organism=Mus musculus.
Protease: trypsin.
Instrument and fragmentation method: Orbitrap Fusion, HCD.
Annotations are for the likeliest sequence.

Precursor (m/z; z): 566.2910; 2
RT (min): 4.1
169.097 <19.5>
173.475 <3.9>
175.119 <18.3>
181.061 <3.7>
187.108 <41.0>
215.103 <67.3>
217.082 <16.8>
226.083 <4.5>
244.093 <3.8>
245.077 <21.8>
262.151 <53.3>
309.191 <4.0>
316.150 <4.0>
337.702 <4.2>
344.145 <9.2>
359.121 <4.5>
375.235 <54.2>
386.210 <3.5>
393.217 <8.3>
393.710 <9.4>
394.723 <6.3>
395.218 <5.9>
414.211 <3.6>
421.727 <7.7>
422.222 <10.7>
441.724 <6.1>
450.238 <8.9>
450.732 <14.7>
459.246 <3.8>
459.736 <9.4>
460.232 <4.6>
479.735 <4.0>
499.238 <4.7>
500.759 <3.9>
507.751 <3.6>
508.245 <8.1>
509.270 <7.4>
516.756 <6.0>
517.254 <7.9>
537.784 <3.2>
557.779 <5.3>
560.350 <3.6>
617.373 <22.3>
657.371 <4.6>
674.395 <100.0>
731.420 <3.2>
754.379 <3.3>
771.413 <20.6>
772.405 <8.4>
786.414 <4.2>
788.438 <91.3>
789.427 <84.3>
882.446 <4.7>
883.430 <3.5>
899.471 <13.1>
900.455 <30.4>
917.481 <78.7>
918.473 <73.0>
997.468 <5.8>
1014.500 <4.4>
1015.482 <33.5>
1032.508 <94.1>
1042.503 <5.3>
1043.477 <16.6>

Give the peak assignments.
y5 (674.395); y8 (1032.508); y6 (788.438); y7 (917.481); b2 (215.103); y3 (375.235); y2 (262.151); a2 (187.108); y8-NH3 (1015.482); y7-NH3 (900.455); y4 (617.373); DE internal (245.077); y6-NH3 (771.413); y1 (175.119); DE-CO internal (217.082); y7-NH3(2+) (450.732); y7-H2O (899.471); b3 (344.145); y7-H2O(2+) (450.238); y8-NH3(2+) (508.245); y6(2+) (394.723); y8(2+) (516.756); precursor-NH3(2+) (557.779); y5-NH3 (657.371); DEN internal (359.121); EN-H2O internal (226.083); y8-H2O (1014.500); y5(2+) (337.702); a3 (316.150); y4(2+) (309.191); y7(2+) (459.246); EN internal (244.093); y8-H2O(2+) (507.751); NGK[GG] internal (414.211); y6-NH3(2+) (386.210)

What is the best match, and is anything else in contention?
VDENGK[GG]ISR
Probability: 0.99